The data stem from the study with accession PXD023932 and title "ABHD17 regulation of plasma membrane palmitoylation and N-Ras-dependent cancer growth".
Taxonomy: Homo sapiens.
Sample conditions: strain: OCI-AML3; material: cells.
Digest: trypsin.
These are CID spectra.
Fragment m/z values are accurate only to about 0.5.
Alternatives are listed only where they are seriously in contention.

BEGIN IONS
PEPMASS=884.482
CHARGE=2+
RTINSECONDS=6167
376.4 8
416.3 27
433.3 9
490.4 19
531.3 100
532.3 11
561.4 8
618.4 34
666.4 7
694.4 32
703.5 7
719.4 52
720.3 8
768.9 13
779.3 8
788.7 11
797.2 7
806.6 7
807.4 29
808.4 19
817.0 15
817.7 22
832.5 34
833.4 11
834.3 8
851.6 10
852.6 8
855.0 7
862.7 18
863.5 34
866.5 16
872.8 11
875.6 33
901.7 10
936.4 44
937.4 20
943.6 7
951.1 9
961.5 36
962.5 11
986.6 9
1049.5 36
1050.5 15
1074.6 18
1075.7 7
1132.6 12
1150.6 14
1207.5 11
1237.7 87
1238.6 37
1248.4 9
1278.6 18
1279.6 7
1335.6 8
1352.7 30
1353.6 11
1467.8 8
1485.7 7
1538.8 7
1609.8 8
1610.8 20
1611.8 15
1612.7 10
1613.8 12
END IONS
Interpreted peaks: 376.4 y1, 433.3 y2, 490.4 y3, 561.4 y4, 618.4 y5, 719.4 y6, 832.5 y7, 961.5 y8, 1074.6 y9, 1237.7 y10, 1352.7 y11, 1467.8 y12, 531.3 b3, 694.4 b4, 807.4 b5, 936.4 b6, 1049.5 b7, 1150.6 b8, 1207.5 b9, 1278.6 b10, 1335.6 b11, 943.6 y8-H2O, 1132.6 b8-H2O, 666.4 a4, 779.3 a5, 416.3 b2 or y2-NH3, 875.6 p-H2O(2+), 532.3 b3 isotope, 720.3 y6 isotope, 808.4 b5 isotope, 833.4 y7 isotope, 937.4 b6 isotope, 962.5 y8 isotope, 1050.5 b7 isotope, 1075.7 y9 isotope, 1238.6 y10 isotope, 1279.6 b10 isotope, 1353.6 y11 isotope
Match: [TMT6plex]-ADDYIEITGAGGK[TMT6plex]
How sure: secure
Formula: C72[13C]8H128N16[15N]2O26
Monoisotopic mass: 1766.9456 Da
Bonds covered: 12 of 12
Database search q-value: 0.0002
Protein: Deoxynucleoside triphosphate triphosphohydrolase SAMHD1 (SAMHD1, Q9Y3Z3)
Location: 393-405
Taxon: Homo sapiens
Observed mass: 1766.949 Da